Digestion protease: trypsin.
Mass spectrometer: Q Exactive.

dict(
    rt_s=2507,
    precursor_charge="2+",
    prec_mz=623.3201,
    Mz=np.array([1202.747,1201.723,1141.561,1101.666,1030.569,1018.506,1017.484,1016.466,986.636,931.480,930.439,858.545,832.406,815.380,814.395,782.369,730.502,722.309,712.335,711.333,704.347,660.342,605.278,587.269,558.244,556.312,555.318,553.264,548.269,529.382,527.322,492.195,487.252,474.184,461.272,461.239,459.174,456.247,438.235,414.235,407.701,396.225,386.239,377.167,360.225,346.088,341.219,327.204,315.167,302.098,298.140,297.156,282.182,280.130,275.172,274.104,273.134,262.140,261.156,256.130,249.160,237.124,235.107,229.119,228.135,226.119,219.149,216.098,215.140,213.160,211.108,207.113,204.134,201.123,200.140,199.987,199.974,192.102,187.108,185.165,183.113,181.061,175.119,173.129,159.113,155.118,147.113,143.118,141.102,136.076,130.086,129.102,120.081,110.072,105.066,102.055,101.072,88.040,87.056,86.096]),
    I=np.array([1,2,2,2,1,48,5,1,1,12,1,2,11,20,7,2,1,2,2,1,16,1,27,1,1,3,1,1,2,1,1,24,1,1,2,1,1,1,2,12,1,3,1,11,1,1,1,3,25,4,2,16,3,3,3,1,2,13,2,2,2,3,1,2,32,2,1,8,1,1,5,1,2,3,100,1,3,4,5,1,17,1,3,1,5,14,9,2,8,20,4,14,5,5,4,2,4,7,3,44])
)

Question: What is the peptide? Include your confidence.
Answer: NISVQVIDDDK
Posterior probability: 99%

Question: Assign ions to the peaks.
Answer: {"86.096": "imm(L/I)", "87.056": "a1", "88.040": "imm(D)", "101.072": "imm(Q)", "129.102": "y1-H2O", "130.086": "y1-NH3", "147.113": "y1", "159.113": "internal SV-CO", "173.129": "internal IS-CO", "183.113": "internal IS-H2O", "185.165": "internal VI-CO", "187.108": "internal SV", "200.140": "a2", "201.123": "internal IS", "211.108": "b2-NH3", "213.160": "internal VI", "228.135": "b2", "229.119": "internal ID", "262.140": "y2", "297.156": "b3-H2O", "298.140": "b3-NH3", "315.167": "b3", "327.204": "internal VQV", "341.219": "internal QVI", "346.088": "internal DDD", "377.167": "y3", "386.239": "a4", "396.225": "b4-H2O", "407.701": "y7-H2O++", "414.235": "b4", "456.247": "internal QVID", "459.174": "internal IDDD", "474.184": "y4-H2O", "492.195": "y4", "587.269": "y5-H2O", "605.278": "y5", "704.347": "y6", "814.395": "y7-H2O", "815.380": "y7-NH3", "832.406": "y7", "931.480": "y8", "1018.506": "y9"}

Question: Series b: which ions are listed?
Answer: b2, b3 and b4.